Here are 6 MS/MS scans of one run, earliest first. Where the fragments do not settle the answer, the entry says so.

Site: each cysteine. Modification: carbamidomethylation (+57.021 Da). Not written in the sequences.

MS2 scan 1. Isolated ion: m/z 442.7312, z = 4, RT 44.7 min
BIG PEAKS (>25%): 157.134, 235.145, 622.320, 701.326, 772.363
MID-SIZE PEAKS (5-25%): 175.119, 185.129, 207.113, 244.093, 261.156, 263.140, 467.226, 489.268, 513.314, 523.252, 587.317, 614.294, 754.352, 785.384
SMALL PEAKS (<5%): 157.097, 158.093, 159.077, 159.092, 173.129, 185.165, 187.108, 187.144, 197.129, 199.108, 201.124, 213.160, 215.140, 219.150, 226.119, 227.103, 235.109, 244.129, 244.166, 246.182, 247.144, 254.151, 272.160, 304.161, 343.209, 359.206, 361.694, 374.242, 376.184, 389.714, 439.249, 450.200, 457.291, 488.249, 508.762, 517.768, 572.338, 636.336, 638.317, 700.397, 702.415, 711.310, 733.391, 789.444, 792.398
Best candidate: VSGHKPEGIEPFDQVK selected as M+1
Match probability: 90%
Neutral mass: 1766.896 Da (M+1 peak)
Marked peaks:
y4 489.268
y6 733.391
y5 636.336
b10²⁺ 517.768
b2 187.108
y2 246.182
b3-H2O 226.119
b10-H2O²⁺ 508.762
b3 244.129
y3 374.242
b8 792.398

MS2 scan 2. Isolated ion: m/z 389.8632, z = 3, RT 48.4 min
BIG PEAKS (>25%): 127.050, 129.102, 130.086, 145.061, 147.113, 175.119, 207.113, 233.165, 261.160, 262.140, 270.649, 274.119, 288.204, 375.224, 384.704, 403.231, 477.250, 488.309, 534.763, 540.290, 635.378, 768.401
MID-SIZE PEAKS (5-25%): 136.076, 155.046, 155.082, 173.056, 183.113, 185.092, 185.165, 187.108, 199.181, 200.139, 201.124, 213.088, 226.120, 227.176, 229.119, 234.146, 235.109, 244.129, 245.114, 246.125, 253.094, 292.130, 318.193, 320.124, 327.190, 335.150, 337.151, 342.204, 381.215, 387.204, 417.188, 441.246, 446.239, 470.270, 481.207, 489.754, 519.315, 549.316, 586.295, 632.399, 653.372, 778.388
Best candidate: N[+0.9840]GNIDLHDLR
Match probability: 95%
Neutral mass: 1166.568 Da
Marked peaks:
y2 288.204
a2 145.061
y4²⁺ 270.649
y1 175.119
y6²⁺ 384.704
y6 768.401
y4 540.290
y3 403.231
y5²⁺ 327.190
y5 653.372
b2 173.056
y7²⁺ 441.246
b2-H2O 155.046
int DLHD 481.207
y8-NH3²⁺ 489.754
int IDL 342.204

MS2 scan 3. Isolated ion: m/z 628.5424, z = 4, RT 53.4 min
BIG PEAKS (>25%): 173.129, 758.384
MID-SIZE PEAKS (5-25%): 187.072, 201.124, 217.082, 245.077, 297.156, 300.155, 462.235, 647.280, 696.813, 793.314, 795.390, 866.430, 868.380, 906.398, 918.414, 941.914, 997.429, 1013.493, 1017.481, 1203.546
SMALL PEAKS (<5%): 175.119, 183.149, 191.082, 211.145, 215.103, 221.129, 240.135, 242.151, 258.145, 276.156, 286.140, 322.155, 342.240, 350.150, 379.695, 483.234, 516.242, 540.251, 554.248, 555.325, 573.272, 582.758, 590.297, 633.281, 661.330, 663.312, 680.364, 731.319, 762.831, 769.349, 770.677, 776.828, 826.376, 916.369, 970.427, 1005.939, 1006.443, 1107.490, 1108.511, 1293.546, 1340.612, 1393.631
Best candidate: TVDALQFHEQ[+0.9840]HGEVCPAQWEK selected as M+1
Match probability: 90%
Neutral mass: 2510.140 Da (M+1 peak)
Marked peaks:
a2 173.129
y6 758.384
b2 201.124
y7 918.414
int DA 187.072
y3 462.235
y14²⁺ 868.380
y15²⁺ 941.914
y10 1203.546
int PAQ 297.156
y8 1017.481
int DAL 300.155
y16-NH3²⁺ 997.429
y2-H2O 258.145
y2 276.156
y4 590.297
int LQ 242.151
y5 661.330
y16²⁺+i 1006.443
int VDA 286.140
y4-NH3 573.272
int PAQW 483.234
y19³⁺ 770.677
y16²⁺ 1005.939
y6²⁺ 379.695
int VD 215.103
y11 1340.612

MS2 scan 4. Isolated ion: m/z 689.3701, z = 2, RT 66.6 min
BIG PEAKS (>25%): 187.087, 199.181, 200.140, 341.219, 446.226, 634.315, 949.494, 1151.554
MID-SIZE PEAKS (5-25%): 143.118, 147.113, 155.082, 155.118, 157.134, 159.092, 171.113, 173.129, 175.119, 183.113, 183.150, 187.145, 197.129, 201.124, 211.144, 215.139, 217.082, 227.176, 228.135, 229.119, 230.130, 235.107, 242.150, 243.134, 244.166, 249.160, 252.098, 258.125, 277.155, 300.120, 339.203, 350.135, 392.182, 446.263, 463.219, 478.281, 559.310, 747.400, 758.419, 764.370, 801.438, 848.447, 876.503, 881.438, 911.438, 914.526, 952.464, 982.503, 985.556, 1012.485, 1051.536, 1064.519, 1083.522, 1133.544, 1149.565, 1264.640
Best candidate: IDYALLEIPSDK selected as M+1
Match probability: 98%
Neutral mass: 1376.726 Da (M+1 peak)
Marked peaks:
y4 446.226
a2 201.124
y1 147.113
b2 229.119
y7 801.438
y8 914.526
y5 559.310
y9 985.556
b4 463.219
b3 392.182
Likely also present: ILSDTTLWLCR (2+, m/z 689.36): y1 175.119, b2 227.176, y4 634.315, y5 747.400, y6 848.447, y7 949.494, y8 1064.519, y9 1151.554, y10 1264.640

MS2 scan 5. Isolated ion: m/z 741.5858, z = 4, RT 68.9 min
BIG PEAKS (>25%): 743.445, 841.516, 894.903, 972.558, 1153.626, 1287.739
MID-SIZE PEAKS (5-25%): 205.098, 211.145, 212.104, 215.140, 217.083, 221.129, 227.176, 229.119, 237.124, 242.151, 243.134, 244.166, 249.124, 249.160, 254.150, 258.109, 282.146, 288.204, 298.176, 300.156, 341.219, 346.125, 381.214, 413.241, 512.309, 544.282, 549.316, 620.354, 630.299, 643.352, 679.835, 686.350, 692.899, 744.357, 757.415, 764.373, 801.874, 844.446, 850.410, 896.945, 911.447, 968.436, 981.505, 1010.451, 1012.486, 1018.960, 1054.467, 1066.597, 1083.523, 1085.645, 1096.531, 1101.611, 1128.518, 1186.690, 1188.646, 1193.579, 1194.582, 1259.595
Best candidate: SLYSEEFATFGEDEVYDHSHAGGFIR
Match probability: 99%
Neutral mass: 2962.314 Da
Marked peaks:
y16²⁺ 894.903
y9 981.505
y2 288.204
y8 844.446
y17²⁺ 968.436
y11 1259.595
y7 757.415
y14²⁺ 801.874
y18²⁺ 1018.960
y10 1096.531
y6 620.354
y11²⁺ 630.299
int SEE 346.125
y12²⁺ 679.835
y5 549.316
y13²⁺ 744.357
b9-H2O 1010.451

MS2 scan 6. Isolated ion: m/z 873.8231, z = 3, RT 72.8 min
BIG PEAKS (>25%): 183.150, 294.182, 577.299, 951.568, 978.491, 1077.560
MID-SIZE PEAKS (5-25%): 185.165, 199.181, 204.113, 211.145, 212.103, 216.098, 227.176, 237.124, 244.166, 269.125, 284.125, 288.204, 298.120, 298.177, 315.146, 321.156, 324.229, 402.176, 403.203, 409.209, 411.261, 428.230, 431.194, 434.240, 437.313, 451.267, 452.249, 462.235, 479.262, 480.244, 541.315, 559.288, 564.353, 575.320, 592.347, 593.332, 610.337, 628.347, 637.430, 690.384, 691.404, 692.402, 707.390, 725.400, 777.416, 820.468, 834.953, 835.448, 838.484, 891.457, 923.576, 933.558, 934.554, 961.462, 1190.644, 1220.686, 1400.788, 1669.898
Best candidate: IIWQSPLIPN[+0.9840]GPILVSNALPAEFK selected as M+1
Match probability: 80%
Neutral mass: 2618.447 Da (M+1 peak)
Marked peaks:
b8 951.568
y2 294.182
b7 838.484
b5 628.347
a2 199.181
int PLI 324.229
y15-NH3²⁺ 777.416
b6 725.400
b2 227.176
int SPL 298.177
y9-NH3²⁺ 480.244
int WQS 402.176
int PLIPN[+0.9840]G 593.332
b8-H2O+i 934.554
b8-H2O 933.558
int SPLI 411.261
b4 541.315
b7-H2O 820.468
b6-H2O 707.390
a8 923.576
b5-H2O 610.337
int IWQ 428.230

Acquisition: Digestion: trypsin. MS2 spectra: HCD, acquired on Orbitrap Exploris 480.